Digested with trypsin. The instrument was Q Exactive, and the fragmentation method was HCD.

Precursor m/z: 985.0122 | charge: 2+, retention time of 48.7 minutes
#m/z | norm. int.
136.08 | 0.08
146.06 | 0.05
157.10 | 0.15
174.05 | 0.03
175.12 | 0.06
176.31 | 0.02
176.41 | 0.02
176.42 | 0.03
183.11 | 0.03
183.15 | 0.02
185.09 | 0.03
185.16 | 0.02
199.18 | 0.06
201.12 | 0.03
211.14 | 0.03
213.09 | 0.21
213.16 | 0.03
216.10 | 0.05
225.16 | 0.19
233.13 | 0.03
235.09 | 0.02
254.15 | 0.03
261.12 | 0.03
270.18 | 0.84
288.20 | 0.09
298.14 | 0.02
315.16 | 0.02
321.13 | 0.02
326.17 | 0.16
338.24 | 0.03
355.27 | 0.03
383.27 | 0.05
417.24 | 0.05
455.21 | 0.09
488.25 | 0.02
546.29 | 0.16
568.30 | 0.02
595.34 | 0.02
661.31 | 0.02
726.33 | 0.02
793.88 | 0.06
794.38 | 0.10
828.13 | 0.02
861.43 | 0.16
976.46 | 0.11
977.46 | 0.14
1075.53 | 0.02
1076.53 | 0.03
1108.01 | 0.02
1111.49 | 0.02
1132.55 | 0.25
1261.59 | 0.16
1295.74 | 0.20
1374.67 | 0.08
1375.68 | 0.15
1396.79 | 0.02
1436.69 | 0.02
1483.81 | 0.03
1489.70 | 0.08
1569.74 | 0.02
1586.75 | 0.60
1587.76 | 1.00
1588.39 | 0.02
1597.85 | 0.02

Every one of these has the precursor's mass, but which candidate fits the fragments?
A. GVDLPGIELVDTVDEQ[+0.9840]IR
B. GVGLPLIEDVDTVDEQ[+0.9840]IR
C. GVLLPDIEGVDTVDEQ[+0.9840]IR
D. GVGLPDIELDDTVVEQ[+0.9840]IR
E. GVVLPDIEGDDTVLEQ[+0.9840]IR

Candidate C: GVLLPDIEGVDTVDEQ[+0.9840]IR. Number of matched b and y ions: 9 for A, 9 for B, 18 for C, 6 for D and 5 for E.

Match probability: 99%
Peaks accounted for: 175.12 y1+ | 288.20 y2+ | 417.24 y3+ | 546.29 y4+ | 661.31 y5+ | 861.43 y7+ | 976.46 y8+ | 1075.53 y9+ | 1132.55 y10+ | 1261.59 y11+ | 1374.67 y12+ | 1489.70 y13+ | 1586.75 y14+ | 793.88 y14++ | 157.10 b2+ | 270.18 b3+ | 383.27 b4+ | 595.34 b6+ | 1569.74 y14-NH3+ | 355.27 a4+ | 183.11 internal TV-H2O | 183.15 internal LP-CO | 185.09 internal PD-CO | 185.16 internal VL-CO | 201.12 internal TV | 211.14 internal LP | 213.09 internal PD | 213.16 internal VL | 326.17 internal LPD | 455.21 internal PDIE | 794.38 y14++ isotope | 977.46 y8+ isotope | 1076.53 y9+ isotope | 1587.76 y14+ isotope